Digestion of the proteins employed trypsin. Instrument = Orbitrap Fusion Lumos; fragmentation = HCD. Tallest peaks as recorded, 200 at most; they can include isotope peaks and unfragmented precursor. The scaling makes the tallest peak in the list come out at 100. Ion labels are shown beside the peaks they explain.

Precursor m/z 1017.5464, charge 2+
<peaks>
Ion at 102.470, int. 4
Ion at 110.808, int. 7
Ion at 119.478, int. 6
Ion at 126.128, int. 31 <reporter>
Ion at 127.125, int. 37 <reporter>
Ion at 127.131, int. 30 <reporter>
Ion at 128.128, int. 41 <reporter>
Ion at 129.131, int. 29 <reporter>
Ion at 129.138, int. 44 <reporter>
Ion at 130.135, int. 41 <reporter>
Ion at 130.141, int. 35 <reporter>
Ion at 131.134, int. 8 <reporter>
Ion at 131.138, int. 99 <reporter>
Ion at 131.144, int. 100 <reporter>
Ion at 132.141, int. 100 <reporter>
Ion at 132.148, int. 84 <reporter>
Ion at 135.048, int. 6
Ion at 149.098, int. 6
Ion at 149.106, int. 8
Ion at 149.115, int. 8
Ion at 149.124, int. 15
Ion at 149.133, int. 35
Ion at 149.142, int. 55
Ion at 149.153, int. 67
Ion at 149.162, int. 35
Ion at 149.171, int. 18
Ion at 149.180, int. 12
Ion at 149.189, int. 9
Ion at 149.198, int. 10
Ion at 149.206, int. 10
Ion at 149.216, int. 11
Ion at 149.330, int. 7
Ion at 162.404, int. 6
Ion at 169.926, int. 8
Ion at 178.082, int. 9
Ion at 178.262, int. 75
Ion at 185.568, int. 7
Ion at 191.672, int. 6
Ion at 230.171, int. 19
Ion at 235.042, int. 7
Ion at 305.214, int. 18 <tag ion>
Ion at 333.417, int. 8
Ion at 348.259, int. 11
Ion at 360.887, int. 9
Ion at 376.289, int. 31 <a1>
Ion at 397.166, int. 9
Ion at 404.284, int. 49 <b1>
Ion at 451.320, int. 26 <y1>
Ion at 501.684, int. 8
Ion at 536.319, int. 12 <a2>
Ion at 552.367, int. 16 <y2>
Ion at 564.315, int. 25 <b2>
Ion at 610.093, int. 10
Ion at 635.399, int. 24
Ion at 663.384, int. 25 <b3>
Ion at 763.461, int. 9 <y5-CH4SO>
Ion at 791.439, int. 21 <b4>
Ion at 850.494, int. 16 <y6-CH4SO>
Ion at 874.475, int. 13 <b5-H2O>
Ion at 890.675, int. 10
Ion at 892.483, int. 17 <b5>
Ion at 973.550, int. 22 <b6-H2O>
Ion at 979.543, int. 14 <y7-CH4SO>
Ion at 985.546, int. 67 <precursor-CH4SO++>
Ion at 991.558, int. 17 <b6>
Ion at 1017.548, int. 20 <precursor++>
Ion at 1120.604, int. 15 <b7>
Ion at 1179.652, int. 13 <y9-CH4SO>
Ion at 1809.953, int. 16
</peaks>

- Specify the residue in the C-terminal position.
  K = lysine.

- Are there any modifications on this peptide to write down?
  Yes: a TMTpro tag on the N-terminus, carbamidomethylation on C2, oxidation on M11 and a TMTpro tag on K13.

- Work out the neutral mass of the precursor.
  Neutral mass = 2 × (m/z − 1.00728) = 2033.078 Da.

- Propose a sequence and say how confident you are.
  [TMTpro]-VC[Carbamidomethyl]VQTVESGAM[Oxidation]TK[TMTpro] (99%)

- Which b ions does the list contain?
  b1, b2, b3, b4, b5, b6 and b7.

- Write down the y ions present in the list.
  y1 and y2.

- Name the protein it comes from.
  Isocitrate dehydrogenase [NADP], mitochondrial (Idh2, P54071), residues 401 to 413.